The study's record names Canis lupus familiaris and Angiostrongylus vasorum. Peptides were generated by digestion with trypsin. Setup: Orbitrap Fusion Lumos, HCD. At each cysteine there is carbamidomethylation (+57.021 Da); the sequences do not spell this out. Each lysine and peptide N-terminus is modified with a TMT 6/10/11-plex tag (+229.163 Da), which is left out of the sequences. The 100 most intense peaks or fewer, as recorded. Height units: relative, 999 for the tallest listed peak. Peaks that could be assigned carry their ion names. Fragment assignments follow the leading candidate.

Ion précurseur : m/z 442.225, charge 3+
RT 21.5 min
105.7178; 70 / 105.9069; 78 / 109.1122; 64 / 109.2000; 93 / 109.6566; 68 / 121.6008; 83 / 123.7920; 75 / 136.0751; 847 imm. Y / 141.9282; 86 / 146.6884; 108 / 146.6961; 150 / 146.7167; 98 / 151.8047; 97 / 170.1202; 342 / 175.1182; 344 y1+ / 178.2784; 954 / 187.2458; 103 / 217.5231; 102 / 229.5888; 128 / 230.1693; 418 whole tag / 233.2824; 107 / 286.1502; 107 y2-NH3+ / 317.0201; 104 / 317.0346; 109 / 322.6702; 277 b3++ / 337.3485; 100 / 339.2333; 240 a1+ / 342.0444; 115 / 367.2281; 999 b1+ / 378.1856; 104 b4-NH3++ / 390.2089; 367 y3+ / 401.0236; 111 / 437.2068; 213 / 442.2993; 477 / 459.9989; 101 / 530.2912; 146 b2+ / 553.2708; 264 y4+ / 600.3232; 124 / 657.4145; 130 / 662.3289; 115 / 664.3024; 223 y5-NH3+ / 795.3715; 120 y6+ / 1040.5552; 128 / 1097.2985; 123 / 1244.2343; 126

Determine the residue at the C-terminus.
Arginine, symbol R.

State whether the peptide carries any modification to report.
Negative.

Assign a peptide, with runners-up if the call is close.
HYNQYSQR (0.99)